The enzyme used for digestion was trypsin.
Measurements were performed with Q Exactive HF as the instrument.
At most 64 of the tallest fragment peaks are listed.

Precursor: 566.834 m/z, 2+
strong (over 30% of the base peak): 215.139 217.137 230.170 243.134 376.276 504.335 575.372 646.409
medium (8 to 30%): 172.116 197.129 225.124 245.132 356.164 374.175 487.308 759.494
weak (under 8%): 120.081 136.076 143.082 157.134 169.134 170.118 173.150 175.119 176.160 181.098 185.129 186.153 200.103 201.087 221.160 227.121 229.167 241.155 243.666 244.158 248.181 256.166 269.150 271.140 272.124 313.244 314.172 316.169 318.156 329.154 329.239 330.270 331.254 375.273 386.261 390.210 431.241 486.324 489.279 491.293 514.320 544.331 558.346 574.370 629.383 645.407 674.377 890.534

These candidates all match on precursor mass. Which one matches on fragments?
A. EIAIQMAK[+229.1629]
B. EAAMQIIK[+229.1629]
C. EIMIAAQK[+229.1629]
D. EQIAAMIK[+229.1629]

C (EIMIAAQK[+229.1629]).

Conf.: near certain
Explained peaks: 215.14 = a2, 243.13 = b2, 646.41 = y4, 376.28 = y1, 230.17 = whole tag, 575.37 = y3, 217.14 = int IM-CO, 504.34 = y2, 245.13 = int IM, 487.31 = y2-NH3, 225.12 = b2-H2O, 759.49 = y5, 374.18 = b3, 356.16 = b3-H2O, 185.13 = int IA, 316.17 = int MIA, 486.32 = y2-H2O, 157.13 = int IA-CO, 143.08 = int AA, 890.53 = y6, 629.38 = y4-NH3, 558.35 = y3-NH3, 200.10 = int AQ, 256.17 = int IAA, 271.14 = int AAQ